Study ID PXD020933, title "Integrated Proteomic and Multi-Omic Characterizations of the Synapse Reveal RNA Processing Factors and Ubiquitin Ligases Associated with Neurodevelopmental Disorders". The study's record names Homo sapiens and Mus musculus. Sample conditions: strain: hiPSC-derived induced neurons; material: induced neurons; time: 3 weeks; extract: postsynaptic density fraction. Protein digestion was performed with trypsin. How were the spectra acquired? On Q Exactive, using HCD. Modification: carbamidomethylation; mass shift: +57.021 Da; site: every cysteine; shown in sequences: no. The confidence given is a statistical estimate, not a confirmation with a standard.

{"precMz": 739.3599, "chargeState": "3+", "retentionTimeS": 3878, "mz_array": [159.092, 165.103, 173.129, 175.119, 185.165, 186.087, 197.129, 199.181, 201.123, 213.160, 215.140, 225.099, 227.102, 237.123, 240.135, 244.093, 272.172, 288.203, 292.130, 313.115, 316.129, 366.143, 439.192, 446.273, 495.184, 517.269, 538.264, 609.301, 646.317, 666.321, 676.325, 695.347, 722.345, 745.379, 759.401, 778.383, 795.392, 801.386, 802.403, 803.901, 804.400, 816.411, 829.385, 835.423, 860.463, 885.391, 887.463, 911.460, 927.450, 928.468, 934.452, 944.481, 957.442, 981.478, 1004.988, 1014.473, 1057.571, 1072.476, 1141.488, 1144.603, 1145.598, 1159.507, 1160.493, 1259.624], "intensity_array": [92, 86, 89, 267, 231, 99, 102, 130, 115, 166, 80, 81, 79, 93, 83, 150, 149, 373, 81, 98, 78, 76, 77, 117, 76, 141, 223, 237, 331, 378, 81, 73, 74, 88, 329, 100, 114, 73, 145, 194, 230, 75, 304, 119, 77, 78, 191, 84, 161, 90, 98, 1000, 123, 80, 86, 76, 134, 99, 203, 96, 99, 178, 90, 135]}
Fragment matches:
y1 175.119
y2 288.203
y4 517.269
y5 646.317
y6 759.401
y7 887.463
y8 944.481
y9 1057.571
y10 1144.603
y11 1259.624
b2 225.099
b4 439.192
b5 538.264
b6 609.301
b7 666.321
b8 829.385
b9 957.442
b10 1072.476
b11 1159.507
y8-NH3 927.450
y14-H2O(2+) 795.392
b11-H2O 1141.488
a8 801.386
int. SI-CO 173.129
int. GQ 186.087
int. SI 201.123
int. QD 244.093
int. YQ 292.130
y10 13C 1145.598
Suggested sequence: HSAE[Methyl]VAGYQDSIGQLENDLR
Confidence in the match: 0.85
Lower-ranked matches: other (prob. 0.15)
Mods: methylation on E4 | Chemical formula: C93H146N28O35 | Precursor error: +3.3 ppm | Explained intensity: 62% | Bond coverage: 16 of 19 | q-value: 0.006 | From protein: Alpha-internexin (INA, Q16352) | Taxon: Homo sapiens | Observed mass: 2215.058 Da